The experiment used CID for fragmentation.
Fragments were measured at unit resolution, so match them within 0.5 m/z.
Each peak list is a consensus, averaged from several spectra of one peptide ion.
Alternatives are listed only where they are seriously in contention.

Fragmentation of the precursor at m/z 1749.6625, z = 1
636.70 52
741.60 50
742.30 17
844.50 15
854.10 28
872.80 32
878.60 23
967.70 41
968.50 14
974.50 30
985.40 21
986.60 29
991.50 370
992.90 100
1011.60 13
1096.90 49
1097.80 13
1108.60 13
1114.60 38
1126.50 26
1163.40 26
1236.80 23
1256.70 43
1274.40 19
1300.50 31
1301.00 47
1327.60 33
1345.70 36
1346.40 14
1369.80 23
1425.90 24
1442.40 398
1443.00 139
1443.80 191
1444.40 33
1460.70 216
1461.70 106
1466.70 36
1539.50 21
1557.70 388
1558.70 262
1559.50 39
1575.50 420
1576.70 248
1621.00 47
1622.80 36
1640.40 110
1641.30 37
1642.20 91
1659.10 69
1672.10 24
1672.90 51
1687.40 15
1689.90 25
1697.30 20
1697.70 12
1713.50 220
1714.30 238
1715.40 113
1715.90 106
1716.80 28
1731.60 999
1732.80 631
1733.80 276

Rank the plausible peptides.
EC(cam)C(cam)HGDLLEC(cam)ADDR
Chance of being right: 99%

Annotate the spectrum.
991.50 [y8]; 1327.60 [b11-H2O]; 1442.40 [b12-H2O]; 1460.70 [y12 or b12]; 1557.70 [b13-H2O]; 1558.70 [b13-H2O M+1]; 1575.50 [b13]; 1576.70 [b13 M+1]; 1731.60 [precursor-H2O]

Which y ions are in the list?
y8.

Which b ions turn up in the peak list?
b13.